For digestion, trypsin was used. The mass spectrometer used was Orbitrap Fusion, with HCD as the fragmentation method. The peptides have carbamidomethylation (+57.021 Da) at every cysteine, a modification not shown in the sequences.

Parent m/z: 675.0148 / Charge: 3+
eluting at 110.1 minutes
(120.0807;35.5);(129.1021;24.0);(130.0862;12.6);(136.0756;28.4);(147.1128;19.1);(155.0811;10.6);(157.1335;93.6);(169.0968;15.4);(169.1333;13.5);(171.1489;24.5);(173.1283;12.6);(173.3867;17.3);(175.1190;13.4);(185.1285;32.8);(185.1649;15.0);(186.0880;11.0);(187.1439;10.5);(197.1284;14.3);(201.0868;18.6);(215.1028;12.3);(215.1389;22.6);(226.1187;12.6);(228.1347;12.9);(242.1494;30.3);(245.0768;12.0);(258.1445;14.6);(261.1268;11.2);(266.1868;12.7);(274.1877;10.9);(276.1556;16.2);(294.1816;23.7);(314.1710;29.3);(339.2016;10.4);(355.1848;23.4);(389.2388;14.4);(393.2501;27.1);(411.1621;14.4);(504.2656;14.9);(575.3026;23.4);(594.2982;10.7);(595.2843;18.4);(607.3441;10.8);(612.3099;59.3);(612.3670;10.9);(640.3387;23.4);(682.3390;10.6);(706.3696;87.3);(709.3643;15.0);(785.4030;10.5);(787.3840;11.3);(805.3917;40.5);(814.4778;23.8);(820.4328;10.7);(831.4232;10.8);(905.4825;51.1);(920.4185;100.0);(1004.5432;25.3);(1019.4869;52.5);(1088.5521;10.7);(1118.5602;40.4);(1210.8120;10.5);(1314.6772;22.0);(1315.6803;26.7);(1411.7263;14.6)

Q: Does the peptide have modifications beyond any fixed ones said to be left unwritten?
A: No modifications to list.

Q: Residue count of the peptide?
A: Its length is 21 residues.

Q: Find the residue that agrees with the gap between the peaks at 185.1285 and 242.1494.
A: Observed difference: 57.0209. Matching residue: glycine (G). Residue mass: 57.0215.

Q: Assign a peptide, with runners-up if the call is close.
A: AIGAGAGNPPVVVDETADIEK
Assignment confidence: 99%

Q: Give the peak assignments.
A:
147.1128: y1
276.1556: y2
389.2388: y3
504.2656: y4
575.3026: y5
805.3917: y7
920.4185: y8
1019.4869: y9
1118.5602: y10
1314.6772: y12
1411.7263: y13
706.3696: y13^2
185.1285: b2
242.1494: b3
612.3099: b8
709.3643: b9
905.4825: b11
1004.5432: b12
129.1021: y1-H2O
130.0862: y1-NH3
258.1445: y2-H2O
787.3840: y7-H2O
594.2982: b8-H2O
595.2843: b8-NH3
157.1335: a2
169.1333: int PV-CO
186.0880: int GAG
197.1284: int PV
215.1028: int VD
245.0768: int DE
294.1816: int PPV
314.1710: int VVD
393.2501: int PPVV
607.3441: int PPVVVD
1315.6803: y12 M+1

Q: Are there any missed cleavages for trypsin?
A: No.

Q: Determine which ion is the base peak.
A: The annotation at m/z 920.4185 is y8, which stands for the last 8 residues (DETADIEK), charge 1+.